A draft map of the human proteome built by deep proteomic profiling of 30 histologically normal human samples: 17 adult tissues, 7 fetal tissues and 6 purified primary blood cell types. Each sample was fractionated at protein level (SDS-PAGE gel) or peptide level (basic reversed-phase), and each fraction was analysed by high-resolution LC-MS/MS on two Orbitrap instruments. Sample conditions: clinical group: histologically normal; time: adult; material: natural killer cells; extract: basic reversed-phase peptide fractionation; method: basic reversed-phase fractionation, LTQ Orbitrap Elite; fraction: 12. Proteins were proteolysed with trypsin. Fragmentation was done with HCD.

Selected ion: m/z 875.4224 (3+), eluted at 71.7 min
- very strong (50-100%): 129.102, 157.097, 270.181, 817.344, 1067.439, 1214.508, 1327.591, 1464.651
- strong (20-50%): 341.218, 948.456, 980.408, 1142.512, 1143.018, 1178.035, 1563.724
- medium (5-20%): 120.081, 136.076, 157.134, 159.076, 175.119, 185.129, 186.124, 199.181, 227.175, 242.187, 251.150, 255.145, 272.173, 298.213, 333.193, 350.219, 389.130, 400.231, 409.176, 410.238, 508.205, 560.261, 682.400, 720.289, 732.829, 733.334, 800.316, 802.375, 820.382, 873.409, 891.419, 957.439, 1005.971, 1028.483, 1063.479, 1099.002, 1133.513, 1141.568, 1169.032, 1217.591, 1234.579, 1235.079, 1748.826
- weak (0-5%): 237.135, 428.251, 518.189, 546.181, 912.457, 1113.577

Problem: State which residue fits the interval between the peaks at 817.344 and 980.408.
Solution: Taking the difference yields 163.064, in agreement with tyrosine (Y), residue mass 163.063.

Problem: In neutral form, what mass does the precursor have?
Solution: 2623.245 Da. Working: subtract the proton mass 1.00728 from the m/z, then multiply by 3.

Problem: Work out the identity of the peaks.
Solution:
175.119 y_1 +R
272.173 y_2 +P
400.231 y_3 +Q
560.261 y_4 +C[+57.0215]
720.289 y_5 +C[+57.0215]
817.344 y_6 +P
409.176 y_6^2+
980.408 y_7 +Y
1067.439 y_8 +S
1214.508 y_9 +F
1327.591 y_10 +L
1464.651 y_11 +H
732.829 y_11^2+
1563.724 y_12 +V
1748.826 y_14 +GK
948.456 y_15^2+ +F
1005.971 y_16^2+ +D
1063.479 y_17^2+ +D
1099.002 y_18^2+ +A
1142.512 y_19^2+ +S
1178.035 y_20^2+ +A
1234.579 y_21^2+ +L
157.097 b_1 +[+43.0058]-L
270.181 b_2 +L
341.218 b_3 +A
428.251 b_4 +S
255.145 y_2-NH3
800.316 y_6-NH3
1133.513 y_19-H2O^2+
1169.032 y_20-H2O^2+
410.238 b_4-H2O
129.102 a_1
242.187 a_2
157.134 int. LA-CO
159.076 int. AS
185.129 int. LA
186.124 int. GK
237.135 int. VH
251.150 int. HL
333.193 int. FGK
350.219 int. VHL
389.130 int. SADD
546.181 int. PC[+57.0215]C[+57.0215]Q
120.081 imm(F)
136.076 imm(Y)
733.334 y_11^2+ M+1
1143.018 y_19^2+ M+1
1235.079 y_21^2+ M+1

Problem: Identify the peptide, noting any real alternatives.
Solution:
  [+43.0058]-LLASADDFGKVHLFSYPC[+57.0215]C[+57.0215]QPR 99%

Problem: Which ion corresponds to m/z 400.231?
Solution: The peak at m/z 400.231 is assigned to y_3, which represents the last 3 residues (QPR), charge 1+.

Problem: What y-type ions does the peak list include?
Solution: y1, y2, y3, y4, y5, y6, y7, y8, y9, y10, y11, y12, y14, y15, y16, y17, y18, y19, y20 and y21.

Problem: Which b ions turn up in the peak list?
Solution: b1, b2, b3 and b4.

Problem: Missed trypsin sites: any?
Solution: It contains 1, located after K10.